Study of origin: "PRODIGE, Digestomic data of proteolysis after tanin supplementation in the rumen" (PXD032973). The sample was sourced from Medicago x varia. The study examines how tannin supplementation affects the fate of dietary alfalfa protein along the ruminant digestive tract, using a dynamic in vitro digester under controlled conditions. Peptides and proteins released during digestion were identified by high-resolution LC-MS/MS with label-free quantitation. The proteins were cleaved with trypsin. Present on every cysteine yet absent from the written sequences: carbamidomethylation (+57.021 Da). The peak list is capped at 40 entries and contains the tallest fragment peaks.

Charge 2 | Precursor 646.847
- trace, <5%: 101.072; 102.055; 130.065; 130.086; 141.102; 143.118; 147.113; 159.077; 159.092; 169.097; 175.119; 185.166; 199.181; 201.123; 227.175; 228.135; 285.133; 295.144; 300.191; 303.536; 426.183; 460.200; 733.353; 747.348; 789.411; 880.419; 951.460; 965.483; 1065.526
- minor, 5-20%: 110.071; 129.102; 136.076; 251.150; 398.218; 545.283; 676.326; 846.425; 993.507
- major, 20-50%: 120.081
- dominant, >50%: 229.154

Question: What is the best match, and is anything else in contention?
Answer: LHFFMLGFAPL
Confidence in the match: 0.99

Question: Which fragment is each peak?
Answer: 229.154 (y(2)); 120.081 (imm F); 251.150 (b(2)); 398.218 (b(3)); 676.326 (b(5)); 545.283 (b(4)); 846.425 (b(7)); 110.071 (imm H); 993.507 (b(8)); 169.097 (internal AP); 300.191 (y(3)); 789.411 (b(6)); 141.102 (internal AP-CO); 295.144 (internal FF); 426.183 (internal FFM); 285.133 (internal HF)